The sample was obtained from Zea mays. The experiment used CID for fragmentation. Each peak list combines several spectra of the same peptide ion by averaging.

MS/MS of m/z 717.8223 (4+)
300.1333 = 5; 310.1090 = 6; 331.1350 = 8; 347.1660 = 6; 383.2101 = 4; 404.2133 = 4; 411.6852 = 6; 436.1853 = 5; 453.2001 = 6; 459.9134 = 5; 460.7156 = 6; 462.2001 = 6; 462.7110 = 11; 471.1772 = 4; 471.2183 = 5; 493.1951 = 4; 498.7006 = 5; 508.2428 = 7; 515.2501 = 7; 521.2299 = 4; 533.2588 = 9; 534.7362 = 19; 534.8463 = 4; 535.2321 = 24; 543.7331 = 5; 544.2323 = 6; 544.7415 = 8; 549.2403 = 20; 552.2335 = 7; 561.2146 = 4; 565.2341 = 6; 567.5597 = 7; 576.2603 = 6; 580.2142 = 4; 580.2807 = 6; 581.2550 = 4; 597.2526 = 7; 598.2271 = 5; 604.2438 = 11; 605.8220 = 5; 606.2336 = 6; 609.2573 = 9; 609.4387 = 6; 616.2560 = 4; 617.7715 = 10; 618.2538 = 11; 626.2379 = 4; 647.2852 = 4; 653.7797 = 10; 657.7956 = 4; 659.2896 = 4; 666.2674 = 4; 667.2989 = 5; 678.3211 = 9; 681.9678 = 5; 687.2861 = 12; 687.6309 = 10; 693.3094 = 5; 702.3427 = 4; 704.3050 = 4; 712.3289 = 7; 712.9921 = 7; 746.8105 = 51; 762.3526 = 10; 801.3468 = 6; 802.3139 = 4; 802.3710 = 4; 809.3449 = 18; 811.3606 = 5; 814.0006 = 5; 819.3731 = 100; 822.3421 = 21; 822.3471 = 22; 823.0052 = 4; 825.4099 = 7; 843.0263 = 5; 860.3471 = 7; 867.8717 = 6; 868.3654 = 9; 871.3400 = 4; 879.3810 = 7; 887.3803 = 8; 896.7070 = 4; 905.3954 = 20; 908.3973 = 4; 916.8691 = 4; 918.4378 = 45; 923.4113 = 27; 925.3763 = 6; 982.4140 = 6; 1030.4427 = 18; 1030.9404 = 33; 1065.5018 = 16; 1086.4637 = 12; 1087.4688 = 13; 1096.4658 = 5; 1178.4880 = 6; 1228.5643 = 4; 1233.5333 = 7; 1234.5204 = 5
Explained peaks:
y11^3: 436.1853
y8^2: 498.7006
b5: 515.2501
y10^2: 604.2438
y11^2: 653.7797
b6: 678.3211
y18^3: 687.2861
y18^3 isotope: 687.6309
y13^2: 746.8105
y14-NH3^2: 802.3139
b7: 809.3449
y15^2: 867.8717
y15^2 isotope: 868.3654
y16-NH3^2: 916.8691
y16^2: 925.3763
y18^2: 1030.4427
y18^2 isotope: 1030.9404
y19-NH3^2: 1087.4688
Sequence: AIMAQYMPLDNQGEVPNHTHDEDRS, probability 0.90
Mods: none; Elemental formula: C119H182N36O43S2; Intensity explained: 24%; Residues the ladder does not order: A1-Q5, P8-L9, N11-Q12, G13-E14, P16-N17, H18-S25